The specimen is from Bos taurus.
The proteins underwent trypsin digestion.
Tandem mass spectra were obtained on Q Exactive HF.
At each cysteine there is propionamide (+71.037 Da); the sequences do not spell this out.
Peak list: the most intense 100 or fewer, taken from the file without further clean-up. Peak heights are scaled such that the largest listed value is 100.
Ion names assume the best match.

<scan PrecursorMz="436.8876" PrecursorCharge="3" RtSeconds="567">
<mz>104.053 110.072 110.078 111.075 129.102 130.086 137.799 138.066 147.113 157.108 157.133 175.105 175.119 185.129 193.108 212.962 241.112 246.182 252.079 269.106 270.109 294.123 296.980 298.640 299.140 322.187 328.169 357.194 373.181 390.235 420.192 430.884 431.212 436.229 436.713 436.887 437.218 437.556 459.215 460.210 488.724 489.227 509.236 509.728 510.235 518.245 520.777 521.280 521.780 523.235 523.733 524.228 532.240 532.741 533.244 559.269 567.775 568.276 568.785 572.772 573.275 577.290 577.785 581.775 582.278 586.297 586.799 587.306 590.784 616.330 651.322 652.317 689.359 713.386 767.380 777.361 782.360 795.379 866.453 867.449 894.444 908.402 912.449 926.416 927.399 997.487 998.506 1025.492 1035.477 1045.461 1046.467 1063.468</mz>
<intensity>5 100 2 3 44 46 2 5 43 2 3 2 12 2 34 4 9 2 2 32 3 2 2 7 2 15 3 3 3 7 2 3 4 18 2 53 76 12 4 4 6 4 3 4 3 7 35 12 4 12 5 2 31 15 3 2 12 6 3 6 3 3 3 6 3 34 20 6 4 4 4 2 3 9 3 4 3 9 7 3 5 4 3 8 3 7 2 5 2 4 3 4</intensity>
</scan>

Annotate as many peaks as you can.
imm. M: 104.053
imm. H: 110.072
imm. H isotope: 111.075
y1-18: 129.102
y1-17: 130.086
y1: 147.113
a2: 241.112
y2: 246.182
b2: 269.106
b2 isotope: 270.109
b5^2+: 298.640
b5^2+ isotope: 299.140
y7^2+: 357.194
y4: 390.235
parent-18^3+: 430.884
parent-17^3+: 431.212
parent^3+: 436.887
parent^3+ isotope: 437.218
parent^3+ 2nd isotope: 437.556
MGNR internal: 459.215
b8^2+: 460.210
b9^2+: 488.724
b9^2+ isotope: 489.227
y10^2+: 520.777
y10^2+ isotope: 521.280
y10^2+ 2nd isotope: 521.780
b10-18^2+: 523.235
b10-18^2+ isotope: 523.733
b10^2+: 532.240
b10^2+ isotope: 532.741
b10^2+ 2nd isotope: 533.244
b11-18^2+: 572.772
b11-18^2+ isotope: 573.275
y11-18^2+: 577.290
y11-17^2+: 577.785
b11^2+: 581.775
b11^2+ isotope: 582.278
y11^2+: 586.297
y11^2+ isotope: 586.799
y11^2+ 2nd isotope: 587.306
y6: 616.330
y7: 713.386
a10: 1035.477
b10-18: 1045.461
b10-18 isotope: 1046.467
b10: 1063.468

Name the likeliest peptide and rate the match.
1. HMGNRPPEGSVK 99%

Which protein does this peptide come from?
Acyl-coenzyme A thioesterase 13 (ACOT13, F6QGE6), residues 220 to 231.

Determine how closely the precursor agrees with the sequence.
The expected m/z is 436.8874, making the error +0.4 ppm.

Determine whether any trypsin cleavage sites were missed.
Zero.

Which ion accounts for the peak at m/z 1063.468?
The peak at m/z 1063.468 belongs to b10, i.e. the first 10 residues (HMGNRPPEGS), charge 1+.